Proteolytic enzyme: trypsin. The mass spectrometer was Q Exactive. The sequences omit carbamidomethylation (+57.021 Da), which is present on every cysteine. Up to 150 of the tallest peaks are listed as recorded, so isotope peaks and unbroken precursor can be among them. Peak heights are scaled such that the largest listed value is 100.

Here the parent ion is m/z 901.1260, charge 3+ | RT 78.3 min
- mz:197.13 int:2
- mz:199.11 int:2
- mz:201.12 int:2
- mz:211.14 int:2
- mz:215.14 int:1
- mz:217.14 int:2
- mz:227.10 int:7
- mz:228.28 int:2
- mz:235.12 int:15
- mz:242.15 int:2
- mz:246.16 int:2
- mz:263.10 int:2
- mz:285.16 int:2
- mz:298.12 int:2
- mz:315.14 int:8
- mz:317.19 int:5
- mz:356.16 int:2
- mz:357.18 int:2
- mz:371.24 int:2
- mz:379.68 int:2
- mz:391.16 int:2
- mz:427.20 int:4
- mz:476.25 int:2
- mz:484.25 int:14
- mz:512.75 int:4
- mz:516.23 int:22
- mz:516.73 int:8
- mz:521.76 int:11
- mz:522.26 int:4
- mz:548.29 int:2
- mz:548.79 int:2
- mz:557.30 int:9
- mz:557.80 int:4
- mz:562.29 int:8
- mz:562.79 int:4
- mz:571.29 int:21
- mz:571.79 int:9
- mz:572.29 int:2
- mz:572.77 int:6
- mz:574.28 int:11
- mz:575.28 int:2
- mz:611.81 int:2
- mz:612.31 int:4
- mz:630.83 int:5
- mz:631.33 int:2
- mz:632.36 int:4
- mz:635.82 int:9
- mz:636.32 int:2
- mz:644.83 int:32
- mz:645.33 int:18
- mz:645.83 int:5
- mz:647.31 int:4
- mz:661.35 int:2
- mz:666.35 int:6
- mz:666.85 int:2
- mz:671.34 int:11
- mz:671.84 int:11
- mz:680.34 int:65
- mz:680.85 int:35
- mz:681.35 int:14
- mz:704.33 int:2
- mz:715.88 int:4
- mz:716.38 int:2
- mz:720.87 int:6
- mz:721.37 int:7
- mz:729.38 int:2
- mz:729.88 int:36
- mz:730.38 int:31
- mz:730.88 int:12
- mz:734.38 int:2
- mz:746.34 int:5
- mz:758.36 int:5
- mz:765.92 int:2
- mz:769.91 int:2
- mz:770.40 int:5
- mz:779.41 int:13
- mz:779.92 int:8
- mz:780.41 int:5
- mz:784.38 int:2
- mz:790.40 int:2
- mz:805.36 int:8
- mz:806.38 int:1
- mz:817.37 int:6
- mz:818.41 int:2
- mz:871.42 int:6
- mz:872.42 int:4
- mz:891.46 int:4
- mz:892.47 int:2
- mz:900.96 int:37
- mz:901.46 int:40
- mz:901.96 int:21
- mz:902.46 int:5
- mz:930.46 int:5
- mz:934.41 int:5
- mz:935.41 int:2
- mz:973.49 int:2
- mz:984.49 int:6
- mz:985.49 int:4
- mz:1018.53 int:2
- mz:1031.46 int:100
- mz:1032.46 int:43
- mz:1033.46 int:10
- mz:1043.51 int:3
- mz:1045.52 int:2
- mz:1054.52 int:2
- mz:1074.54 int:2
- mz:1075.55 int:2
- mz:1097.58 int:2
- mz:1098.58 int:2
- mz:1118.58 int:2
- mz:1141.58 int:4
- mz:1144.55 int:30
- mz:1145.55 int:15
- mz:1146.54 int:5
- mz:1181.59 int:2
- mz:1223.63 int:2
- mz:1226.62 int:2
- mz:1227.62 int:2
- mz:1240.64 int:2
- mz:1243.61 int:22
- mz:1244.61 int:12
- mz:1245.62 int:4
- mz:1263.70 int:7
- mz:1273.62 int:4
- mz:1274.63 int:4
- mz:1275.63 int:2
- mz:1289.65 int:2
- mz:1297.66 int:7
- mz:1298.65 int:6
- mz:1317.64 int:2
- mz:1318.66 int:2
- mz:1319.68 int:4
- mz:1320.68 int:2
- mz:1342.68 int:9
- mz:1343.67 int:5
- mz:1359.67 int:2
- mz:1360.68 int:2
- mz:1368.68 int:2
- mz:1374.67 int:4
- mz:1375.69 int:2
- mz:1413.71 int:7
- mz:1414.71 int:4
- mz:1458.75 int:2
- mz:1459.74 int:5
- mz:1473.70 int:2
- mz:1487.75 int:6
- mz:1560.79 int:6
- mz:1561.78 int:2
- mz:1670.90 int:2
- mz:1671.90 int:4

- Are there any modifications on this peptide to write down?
  No.

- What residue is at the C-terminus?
  Arginine, symbol R.

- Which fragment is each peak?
  1031.46 is y9, 680.34 is b14++, 1032.46 is y9 iso1, 729.88 is b15++, 680.85 is b14++ iso1, 644.83 is b13++, 730.38 is b15++ iso1, 1144.55 is y10, 516.23 is y9++, 1243.61 is y11, 571.29 is b12++, 645.33 is b13++ iso1, 1145.55 is y10 iso1, 235.12 is b2, 681.35 is b14++ iso2, 779.41 is b16++, 1244.61 is y11 iso1, 730.88 is b15++ iso2, 671.34 is b14-H2O++, 521.76 is b11++, 671.84 is b14-H2O++ iso1, 1033.46 is y9 iso2, 635.82 is b13-H2O++, 571.79 is b12++ iso1, 1342.68 is y12, 779.92 is b16++ iso1, 805.36 is y7, 562.29 is b12-H2O++, 516.73 is y9++ iso1, 1413.71 is y13, 721.37 is b15-H2O++ iso1, 227.10 is internal PE, 720.87 is b15-H2O++, 572.77 is y10++, 1560.79 is y14, 934.41 is y8, 758.36 is b7, 645.83 is b13++ iso2, 780.41 is b16++ iso2, 1146.54 is y10 iso2, 317.19 is y3, 1343.67 is y12 iso1, 770.40 is b16-H2O++, 562.79 is b12-H2O++ iso1, 1245.62 is y11 iso2, 522.26 is b11++ iso1, 1141.58 is b12, 512.75 is b11-H2O++, 1671.90 is b17 iso1, 1414.71 is y13 iso1, 1561.78 is y14 iso1, 1670.90 is b17, 285.16 is internal LGGG, 1359.67 is b14, 379.68 is b7++, 1360.68 is b14 iso1, 572.29 is b12++ iso2, 199.11 is internal PE-CO, 935.41 is y8 iso1, 201.12 is internal IS, 211.14 is internal LP, 246.16 is y2, 636.32 is b13-H2O++ iso1, 1458.75 is b15

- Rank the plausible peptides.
  1. HPDAISHLGGGVFAVVLPECQAEAAR (confident)
Apparently also in the isolation window: WQLTETLLAGDPSGADK/2 at m/z 901.45, with 315.14 is b2, 574.28 is y6, 746.34 is y8, 817.37 is y9, 930.46 is y10, 1374.67 is y14, 1487.75 is y15